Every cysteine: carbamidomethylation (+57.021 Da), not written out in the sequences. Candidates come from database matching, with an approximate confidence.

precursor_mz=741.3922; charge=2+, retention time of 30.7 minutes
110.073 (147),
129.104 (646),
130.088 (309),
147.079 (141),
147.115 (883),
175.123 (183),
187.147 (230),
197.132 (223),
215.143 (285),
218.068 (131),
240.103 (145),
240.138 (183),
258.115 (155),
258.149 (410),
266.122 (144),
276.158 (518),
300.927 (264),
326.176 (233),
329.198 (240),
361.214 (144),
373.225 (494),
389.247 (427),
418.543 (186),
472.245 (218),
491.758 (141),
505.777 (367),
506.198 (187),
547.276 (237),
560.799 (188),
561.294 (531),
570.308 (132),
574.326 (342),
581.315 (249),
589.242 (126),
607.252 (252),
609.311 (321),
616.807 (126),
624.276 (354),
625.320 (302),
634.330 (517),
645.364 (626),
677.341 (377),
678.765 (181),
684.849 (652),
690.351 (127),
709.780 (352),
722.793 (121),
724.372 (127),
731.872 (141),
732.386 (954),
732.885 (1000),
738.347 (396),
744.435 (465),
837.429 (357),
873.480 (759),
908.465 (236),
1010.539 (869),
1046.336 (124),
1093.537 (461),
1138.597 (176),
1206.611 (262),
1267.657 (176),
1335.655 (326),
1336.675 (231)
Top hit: LTEQHEVAGQLEK (almost certain)
Monoisotopic mass: 1480.7522 Da
Precursor error: +11.9 ppm
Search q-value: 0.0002
Source protein: NlpC/P60 family protein (RAK27_03750, A0AAW9JR37)
Protein positions: 172-184
Organism: Carnobacterium maltaromaticum
Precursor neutral mass: 1480.770 Da
Order not shown by the fragments: G9-Q10
Fragment matches:
mz,ion
110.073,imm. H
129.104,y1-H2O
130.088,y1-NH3
147.115,y1
187.147,a2
197.132,b2-H2O
215.143,b2
258.149,y2-H2O
276.158,y2
326.176,b3-H2O
389.247,y3
472.245,b4
505.777,y9++
547.276,b10++
560.799,y10-H2O++
561.294,y10-NH3++
574.326,y5
581.315,a5
609.311,b5
625.320,y11-H2O++
634.330,y11++
645.364,y6
684.849,y12++
732.386,precursor-H2O++
732.885,precursor-NH3++
738.347,b6
744.435,y7
837.429,b7
873.480,y8
908.465,b8
1010.539,y9
1093.537,b10
1138.597,y10
1206.611,b11
1267.657,y11
1335.655,b12

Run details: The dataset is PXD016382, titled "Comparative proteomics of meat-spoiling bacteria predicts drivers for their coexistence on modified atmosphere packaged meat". Sample details: material: bacterial cells; medium: meat simulation medium; time: exponential growth phase. The protease here was trypsin. MS instrument: Q Exactive HF-X | fragmentation: HCD.